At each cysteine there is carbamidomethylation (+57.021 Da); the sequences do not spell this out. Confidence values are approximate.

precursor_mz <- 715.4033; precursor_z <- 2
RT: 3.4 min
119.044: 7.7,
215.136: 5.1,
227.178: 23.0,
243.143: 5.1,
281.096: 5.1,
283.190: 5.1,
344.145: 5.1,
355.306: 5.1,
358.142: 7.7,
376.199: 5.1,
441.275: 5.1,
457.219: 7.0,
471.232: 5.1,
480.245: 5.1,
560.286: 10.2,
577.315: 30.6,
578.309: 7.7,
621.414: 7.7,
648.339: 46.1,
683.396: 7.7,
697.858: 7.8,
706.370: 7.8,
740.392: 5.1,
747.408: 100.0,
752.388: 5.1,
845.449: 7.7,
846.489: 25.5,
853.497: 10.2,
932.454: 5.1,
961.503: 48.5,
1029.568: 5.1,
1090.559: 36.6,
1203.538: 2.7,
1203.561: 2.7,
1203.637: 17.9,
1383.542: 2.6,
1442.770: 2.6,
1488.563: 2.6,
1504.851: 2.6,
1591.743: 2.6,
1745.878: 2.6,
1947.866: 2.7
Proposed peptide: LLLEDVVAPSFAR, near certain, 99%
Modified residues: none
Elemental formula: C66H108N16O19
Calculated monoisotopic mass: 1428.7977 Da
Intensity explained: 72%
Cleavages seen: 7 of 12
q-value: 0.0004
Stretches of unproven order: P9-R13
What each peak is: 577.315 [y5], 648.339 [y6], 747.408 [y7], 846.489 [y8], 961.503 [y9], 1090.559 [y10], 1203.637 [y11], 227.178 [b2], 683.396 [b6], 853.497 [b8], 376.199 [y3-NH3], 560.286 [y5-NH3], 344.145 [int. EDV]

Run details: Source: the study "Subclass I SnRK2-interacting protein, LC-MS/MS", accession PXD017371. Sample source (organism): Arabidopsis thaliana. Conditions of this sample: material: seedlings, GFP immunoprecipitate; extract: anti-GFP co-immunoprecipitation. Digestion enzyme: trypsin. The instrument was TripleTOF 5600.